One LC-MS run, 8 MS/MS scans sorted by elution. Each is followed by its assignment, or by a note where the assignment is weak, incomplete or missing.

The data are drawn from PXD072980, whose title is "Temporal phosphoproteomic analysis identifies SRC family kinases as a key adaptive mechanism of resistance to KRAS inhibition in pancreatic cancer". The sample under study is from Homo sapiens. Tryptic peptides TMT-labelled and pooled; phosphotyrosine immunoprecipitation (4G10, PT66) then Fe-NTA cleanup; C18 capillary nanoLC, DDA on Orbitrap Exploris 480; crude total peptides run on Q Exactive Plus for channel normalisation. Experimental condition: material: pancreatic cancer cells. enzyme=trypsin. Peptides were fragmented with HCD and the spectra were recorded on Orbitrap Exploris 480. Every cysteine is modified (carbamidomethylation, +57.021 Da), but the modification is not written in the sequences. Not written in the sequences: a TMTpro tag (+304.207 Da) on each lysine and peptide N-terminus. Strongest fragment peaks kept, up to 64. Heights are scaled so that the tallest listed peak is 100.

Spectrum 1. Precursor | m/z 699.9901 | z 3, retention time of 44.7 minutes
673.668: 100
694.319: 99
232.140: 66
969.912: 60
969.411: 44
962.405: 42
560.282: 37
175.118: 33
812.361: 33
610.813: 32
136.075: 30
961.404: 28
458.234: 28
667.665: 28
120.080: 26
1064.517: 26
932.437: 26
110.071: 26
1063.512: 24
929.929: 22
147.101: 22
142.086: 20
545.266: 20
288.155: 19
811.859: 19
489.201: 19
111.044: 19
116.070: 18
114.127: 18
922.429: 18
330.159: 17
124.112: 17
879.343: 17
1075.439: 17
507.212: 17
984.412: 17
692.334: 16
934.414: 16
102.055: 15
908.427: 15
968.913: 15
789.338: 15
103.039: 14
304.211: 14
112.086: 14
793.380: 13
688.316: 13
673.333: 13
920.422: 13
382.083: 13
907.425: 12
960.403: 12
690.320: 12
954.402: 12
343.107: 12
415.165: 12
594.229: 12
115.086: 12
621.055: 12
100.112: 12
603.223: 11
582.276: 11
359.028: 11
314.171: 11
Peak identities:
| m/z | ion |
|---|---|
| 175.118 | y1 +R |
| 232.140 | y2 +G |
| 458.234 | y4 +PE |
| 545.266 | y5 +S |
| 692.334 | y6 +F |
| 793.380 | y7 +T |
| 907.425 | y8 +N |
| 1063.512 | y10 +GV |
| 789.338 | y13 2+ +Y[+79.9663]DR |
| 879.343 | b4 |
| 1075.439 | b6-NH3 |
| 811.859 | b11-H2O 2+ |
| 694.319 | p-NH3 3+ |
| 102.055 | imm E |
| 112.086 | imm R-NH3 |
| 120.080 | imm F |
| 136.075 | imm Y |
| 812.361 | b11-H2O 2+ isotope |
| 1064.517 | y10 isotope |
Potential peptides:
1. SEY[+79.9663]DRGVNTFSPEGR | confident
Modifications: phosphorylation on Y3
Elemental formula: C80[13C]7H134N23[15N]2O33P
Precursor neutral mass: 2096.948 Da

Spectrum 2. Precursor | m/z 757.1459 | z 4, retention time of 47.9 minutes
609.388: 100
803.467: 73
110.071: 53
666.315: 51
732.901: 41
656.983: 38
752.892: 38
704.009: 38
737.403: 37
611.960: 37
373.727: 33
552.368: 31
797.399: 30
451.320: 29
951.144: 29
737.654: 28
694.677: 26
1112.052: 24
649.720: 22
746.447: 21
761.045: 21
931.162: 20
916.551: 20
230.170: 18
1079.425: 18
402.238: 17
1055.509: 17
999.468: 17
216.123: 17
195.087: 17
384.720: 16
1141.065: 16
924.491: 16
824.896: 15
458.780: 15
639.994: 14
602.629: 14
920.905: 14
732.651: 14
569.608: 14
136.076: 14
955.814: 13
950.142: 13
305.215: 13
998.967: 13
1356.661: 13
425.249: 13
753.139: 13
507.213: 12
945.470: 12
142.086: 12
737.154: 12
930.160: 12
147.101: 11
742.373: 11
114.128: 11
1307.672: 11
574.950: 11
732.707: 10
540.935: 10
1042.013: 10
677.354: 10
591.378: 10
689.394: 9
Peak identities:
| m/z | ion |
|---|---|
| 451.320 | y1 +K |
| 552.368 | y2 +T |
| 609.388 | y3 +G |
| 746.447 | y4 +H |
| 373.727 | y4 2+ |
| 803.467 | y5 +G |
| 402.238 | y5 2+ |
| 916.551 | y6 +I |
| 458.780 | y6 2+ |
| 689.394 | y10 2+ |
| 649.720 | y12 3+ +KH |
| 1079.425 | b6 |
| 824.896 | b8 2+ +KH |
| 611.960 | b10 3+ +GQ |
| 998.967 | b11 2+ +Y |
| 666.315 | b11 3+ |
| 1055.509 | b12 2+ +L |
| 704.009 | b12 3+ |
| 1112.052 | b13 2+ +I |
| 591.378 | y3-H2O |
| 732.651 | p-H3PO4 4+ |
| 752.892 | p-NH3 4+ |
| 195.087 | internal HG |
| 110.071 | imm H |
| 136.076 | imm Y |
| 305.215 | intact tag |
| 732.901 | p-H3PO4 4+ isotope |
| 753.139 | p-NH3 4+ isotope |
| 999.468 | b11 2+ isotope |
Potential peptides:
1. EAEY[+79.9663]SDKHGQYLIGHGTK | probable
Modifications: phosphorylation on Y4
Elemental formula: C113[13C]21H209N28[15N]6O42P
Precursor neutral mass: 3024.554 Da

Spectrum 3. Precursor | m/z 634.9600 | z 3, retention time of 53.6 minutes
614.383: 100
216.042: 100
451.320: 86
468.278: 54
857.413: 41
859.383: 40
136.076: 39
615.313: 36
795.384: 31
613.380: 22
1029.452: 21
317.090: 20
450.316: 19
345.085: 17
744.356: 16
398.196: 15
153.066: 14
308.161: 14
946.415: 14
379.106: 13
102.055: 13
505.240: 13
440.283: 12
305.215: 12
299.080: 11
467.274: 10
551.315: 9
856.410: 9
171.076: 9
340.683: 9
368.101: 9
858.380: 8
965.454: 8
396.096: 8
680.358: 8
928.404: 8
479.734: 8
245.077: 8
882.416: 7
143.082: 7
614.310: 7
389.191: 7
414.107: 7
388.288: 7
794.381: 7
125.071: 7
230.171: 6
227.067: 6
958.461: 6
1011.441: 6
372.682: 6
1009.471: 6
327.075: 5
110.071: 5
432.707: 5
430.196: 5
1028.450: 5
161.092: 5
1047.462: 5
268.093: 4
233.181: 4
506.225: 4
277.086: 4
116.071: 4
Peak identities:
| m/z | ion |
|---|---|
| 451.320 | y1 +K |
| 614.383 | y2 +Y |
| 857.413 | y3 +Y[+79.9663] |
| 1011.441 | y5-NH3 |
| 506.225 | y5-NH3 2+ |
| 1028.450 | b6-H2O |
| 102.055 | imm E |
| 136.076 | imm Y |
| 216.042 | imm Y(ph) |
| 305.215 | intact tag |
Potential peptides:
1. TPY[+79.9663]EGNY[+79.9663]YK | likely
2. T[+79.9663]PY[+79.9663]EGNYYK | unlikely
3. T[+79.9663]PYEGNY[+79.9663]YK | unlikely
Localization is not certain.
Precursor neutral mass: 1901.858 Da

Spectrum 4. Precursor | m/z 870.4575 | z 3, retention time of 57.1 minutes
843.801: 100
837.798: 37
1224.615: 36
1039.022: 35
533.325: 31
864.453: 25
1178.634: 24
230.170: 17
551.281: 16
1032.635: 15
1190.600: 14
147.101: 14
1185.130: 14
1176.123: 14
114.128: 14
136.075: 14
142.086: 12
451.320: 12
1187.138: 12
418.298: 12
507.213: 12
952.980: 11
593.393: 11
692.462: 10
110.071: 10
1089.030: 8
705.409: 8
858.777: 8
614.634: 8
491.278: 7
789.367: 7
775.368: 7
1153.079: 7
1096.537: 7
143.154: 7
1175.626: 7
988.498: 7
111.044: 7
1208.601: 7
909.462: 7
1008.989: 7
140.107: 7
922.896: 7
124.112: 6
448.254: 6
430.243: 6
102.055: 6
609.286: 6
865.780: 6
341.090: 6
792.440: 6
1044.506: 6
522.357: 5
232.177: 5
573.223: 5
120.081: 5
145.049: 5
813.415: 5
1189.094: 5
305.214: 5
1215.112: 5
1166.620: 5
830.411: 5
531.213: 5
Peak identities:
| m/z | ion |
|---|---|
| 451.320 | y1 +K |
| 522.357 | y2 +A |
| 593.393 | y3 +A |
| 692.462 | y4 +V |
| 1032.635 | y8 |
| 909.462 | y14 2+ |
| 952.980 | y15 2+ +S |
| 988.498 | y16 2+ +A |
| 1039.022 | y17 2+ +T |
| 1096.537 | y18 2+ +D |
| 418.298 | b1 +L |
| 533.325 | b2 +D |
| 705.409 | b4 +TA |
| 792.440 | b5 +S |
| 789.367 | b11 2+ |
| 1008.989 | b16 2+ |
| 1044.506 | b17 2+ +A |
| 837.798 | p-H3PO4 3+ |
| 864.453 | p-H2O 3+ |
| 136.075 | imm Y |
| 305.214 | intact tag |
Potential peptides:
1. LDTASSNGY[+79.9663]QRPGSVVAAK | confident
Modifications: phosphorylation on Y9
Elemental formula: C97[13C]14H184N27[15N]4O38P
Precursor neutral mass: 2608.351 Da

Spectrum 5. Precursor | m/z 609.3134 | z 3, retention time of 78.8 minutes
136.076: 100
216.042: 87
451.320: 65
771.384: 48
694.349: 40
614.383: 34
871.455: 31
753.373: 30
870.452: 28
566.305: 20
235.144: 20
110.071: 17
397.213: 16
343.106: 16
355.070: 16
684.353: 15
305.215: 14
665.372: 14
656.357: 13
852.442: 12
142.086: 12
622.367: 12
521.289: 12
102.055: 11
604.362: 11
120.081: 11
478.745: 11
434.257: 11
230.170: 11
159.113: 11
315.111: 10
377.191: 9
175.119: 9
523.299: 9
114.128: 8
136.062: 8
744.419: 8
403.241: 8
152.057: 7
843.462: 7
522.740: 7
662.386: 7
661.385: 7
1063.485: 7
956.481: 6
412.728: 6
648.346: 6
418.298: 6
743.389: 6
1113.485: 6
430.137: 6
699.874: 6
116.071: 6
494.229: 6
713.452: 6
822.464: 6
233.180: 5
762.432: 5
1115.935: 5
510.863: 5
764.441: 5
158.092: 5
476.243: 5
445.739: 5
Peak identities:
| m/z | ion |
|---|---|
| 451.320 | y1 +K |
| 614.383 | y2 +Y |
| 713.452 | y3 +V |
| 956.481 | y4 +Y[+79.9663] |
| 478.745 | y4 2+ |
| 434.257 | b1 +E |
| 521.289 | b2 +S |
| 684.353 | b3 +Y |
| 771.384 | b4 +S |
| 870.452 | b5 +V |
| 1113.485 | b6 +Y[+79.9663] |
| 753.373 | b4-H2O |
| 852.442 | b5-H2O |
| 656.357 | a3 |
| 743.389 | a4 |
| 315.111 | internal VY[+79.9663]-CO |
| 343.106 | internal VY[+79.9663] |
| 430.137 | internal SVY[+79.9663] |
| 102.055 | imm E |
| 136.076 | imm Y |
| 216.042 | imm Y(ph) |
| 305.215 | intact tag |
| 871.455 | b5 isotope |
Potential peptides:
1. ESYSVY[+79.9663]VYK | likely
2. ESYSVYVY[+79.9663]K | unlikely
Localization is not certain.
Precursor neutral mass: 1824.918 Da

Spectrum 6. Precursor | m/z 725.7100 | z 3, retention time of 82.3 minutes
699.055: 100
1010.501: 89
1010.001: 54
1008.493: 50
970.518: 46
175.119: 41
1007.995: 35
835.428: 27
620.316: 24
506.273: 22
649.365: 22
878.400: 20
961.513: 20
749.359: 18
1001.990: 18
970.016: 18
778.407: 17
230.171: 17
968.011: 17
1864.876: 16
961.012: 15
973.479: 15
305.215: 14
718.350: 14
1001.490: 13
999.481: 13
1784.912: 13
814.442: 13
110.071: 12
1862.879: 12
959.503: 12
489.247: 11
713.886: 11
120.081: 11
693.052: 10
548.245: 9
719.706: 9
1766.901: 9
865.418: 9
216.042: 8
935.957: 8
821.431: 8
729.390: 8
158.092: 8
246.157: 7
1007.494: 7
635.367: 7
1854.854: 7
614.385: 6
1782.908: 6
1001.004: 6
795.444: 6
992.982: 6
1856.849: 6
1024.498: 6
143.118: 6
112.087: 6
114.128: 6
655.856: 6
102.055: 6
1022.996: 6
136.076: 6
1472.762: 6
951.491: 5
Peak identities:
| m/z | ion |
|---|---|
| 175.119 | y1 +R |
| 246.157 | y2 +A |
| 506.273 | y4 +PY |
| 620.316 | y5 +N |
| 749.359 | y6 +E |
| 878.400 | y7 +E |
| 655.856 | y8 2+ +K |
| 729.390 | y9 2+ +F |
| 814.442 | y11 2+ +GL |
| 548.245 | b1 +Y[+79.9663] |
| 718.350 | b3 +GL |
| 865.418 | b4 +F |
| 649.365 | b5 2+ +K |
| 713.886 | b6 2+ +E |
| 778.407 | b7 2+ +E |
| 835.428 | b8 2+ +N |
| 1766.901 | b9 +P |
| 1001.004 | b11 2+ +YA |
| 158.092 | y1-NH3 |
| 489.247 | y4-NH3 |
| 693.052 | p-H3PO4 3+ |
| 719.706 | p-H2O 3+ |
| 102.055 | imm E |
| 112.087 | imm R-NH3 |
| 120.081 | imm F |
| 136.076 | imm Y |
| 216.042 | imm Y(ph) |
| 305.215 | intact tag |
Potential peptides:
1. Y[+79.9663]GLFKEENPYAR | confident
Modifications: phosphorylation on Y1
Elemental formula: C85[13C]14H150N19[15N]4O29P
Precursor neutral mass: 2174.108 Da

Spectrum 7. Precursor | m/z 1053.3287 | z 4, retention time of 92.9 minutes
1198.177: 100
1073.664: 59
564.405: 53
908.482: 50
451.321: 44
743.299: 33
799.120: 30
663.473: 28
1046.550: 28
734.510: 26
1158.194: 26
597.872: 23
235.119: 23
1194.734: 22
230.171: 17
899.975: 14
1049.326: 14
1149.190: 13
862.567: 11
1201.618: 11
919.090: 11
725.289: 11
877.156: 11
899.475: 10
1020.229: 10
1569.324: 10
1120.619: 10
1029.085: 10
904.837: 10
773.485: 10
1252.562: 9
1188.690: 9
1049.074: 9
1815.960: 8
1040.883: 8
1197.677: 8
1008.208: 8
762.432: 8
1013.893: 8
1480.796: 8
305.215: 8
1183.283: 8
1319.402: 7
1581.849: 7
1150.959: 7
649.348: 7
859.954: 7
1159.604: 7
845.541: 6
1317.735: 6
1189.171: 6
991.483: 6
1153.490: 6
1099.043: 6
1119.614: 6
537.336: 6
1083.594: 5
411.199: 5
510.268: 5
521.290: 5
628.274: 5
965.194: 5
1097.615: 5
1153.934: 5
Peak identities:
| m/z | ion |
|---|---|
| 451.321 | y1 +K |
| 564.405 | y2 +L |
| 663.473 | y3 +V |
| 734.510 | y4 +A |
| 862.567 | y5 +Q |
| 1073.664 | y7 +PN |
| 537.336 | y7 2+ |
| 1188.690 | y8 +D |
| 1317.735 | y9 +E |
| 1480.796 | y10 +Y |
| 1581.849 | y11 +T |
| 859.954 | y12 2+ +H |
| 1815.960 | y13 +P |
| 908.482 | y13 2+ |
| 521.290 | b2 +SE |
| 649.348 | b3 +Q |
| 762.432 | b4 +L |
| 1194.734 | b5 +K |
| 597.872 | b5 2+ |
| 919.090 | b8 2+ +PLK |
| 1198.177 | b12 2+ |
| 799.120 | b12 3+ |
| 877.156 | b14 3+ +PH |
| 965.194 | b16 3+ +TY |
| 1008.208 | b17 3+ +E |
| 1569.324 | b18 2+ +D |
| 1046.550 | b18 3+ |
| 1159.604 | b21 3+ +PNQ |
| 1183.283 | b22 3+ +A |
| 845.541 | y5-NH3 |
| 899.475 | y13-H2O 2+ |
| 899.975 | y13-NH3 2+ |
| 1189.171 | b12-H2O 2+ |
| 1049.074 | p-NH3 4+ |
| 235.119 | internal PH |
| 411.199 | internal PNQA |
| 510.268 | internal PNQAV |
| 628.274 | internal PHTYE |
| 743.299 | internal PHTYED |
| 305.215 | intact tag |
| 1049.326 | p-NH3 4+ isotope |
Potential peptides:
1. SEQLKPLKTY[+79.9663]VDPHTYEDPNQAVLK | likely
2. SEQLKPLKT[+79.9663]YVDPHTYEDPNQAVLK | unlikely
Localization is not certain.
Precursor neutral mass: 4209.286 Da

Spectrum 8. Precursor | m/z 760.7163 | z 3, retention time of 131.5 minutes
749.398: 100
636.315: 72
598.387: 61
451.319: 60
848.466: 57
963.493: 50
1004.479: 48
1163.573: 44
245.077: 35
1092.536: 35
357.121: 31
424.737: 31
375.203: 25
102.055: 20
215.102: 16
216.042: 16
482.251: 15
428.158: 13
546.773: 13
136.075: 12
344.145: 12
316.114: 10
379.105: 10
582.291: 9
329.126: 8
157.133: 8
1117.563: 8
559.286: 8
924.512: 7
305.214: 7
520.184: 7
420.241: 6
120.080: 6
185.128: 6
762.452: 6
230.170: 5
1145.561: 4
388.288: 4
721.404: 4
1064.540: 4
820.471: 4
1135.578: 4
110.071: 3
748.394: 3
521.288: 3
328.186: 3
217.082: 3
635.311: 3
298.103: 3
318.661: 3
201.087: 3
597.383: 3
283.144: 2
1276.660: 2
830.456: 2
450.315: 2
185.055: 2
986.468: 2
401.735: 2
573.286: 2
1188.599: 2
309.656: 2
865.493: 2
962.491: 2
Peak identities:
| m/z | ion |
|---|---|
| 451.319 | y1 +K |
| 598.387 | y2 +F |
| 1004.479 | y4 +Y[+79.9663]Y |
| 1117.563 | y5 +I |
| 559.286 | y5 2+ |
| 1188.599 | y6 +A |
| 420.241 | b1 +D |
| 521.288 | b2 +T |
| 636.315 | b3 +D |
| 749.398 | b4 +I |
| 848.466 | b5 +V |
| 963.493 | b6 +D |
| 1092.536 | b7 +E |
| 1163.573 | b8 +A |
| 1276.660 | b9 +I |
| 986.468 | y4-H2O |
| 830.456 | b5-H2O |
| 1145.561 | b8-H2O |
| 721.404 | a4 |
| 820.471 | a5 |
| 1064.540 | a7 |
| 1135.578 | a8 |
| 157.133 | internal AI-CO |
| 185.128 | internal AI |
| 201.087 | internal EA |
| 215.102 | internal VD |
| 217.082 | internal TD |
| 245.077 | internal DE |
| 298.103 | internal DEA-H2O |
| 316.114 | internal DEA |
| 328.186 | internal DIV |
| 329.126 | internal IY[+79.9663]-CO |
| 344.145 | internal VDE |
| 357.121 | internal IY[+79.9663] |
| 428.158 | internal AIY[+79.9663] |
| 520.184 | internal IY[+79.9663]Y |
| 102.055 | imm E |
| 120.080 | imm F |
| 136.075 | imm Y |
| 216.042 | imm Y(ph) |
| 305.214 | intact tag |
Potential peptides:
1. DTDIVDEAIY[+79.9663]YFK | possible
2. DTDIVDEAIYY[+79.9663]FK | possible
Localization is not certain.
Precursor neutral mass: 2279.127 Da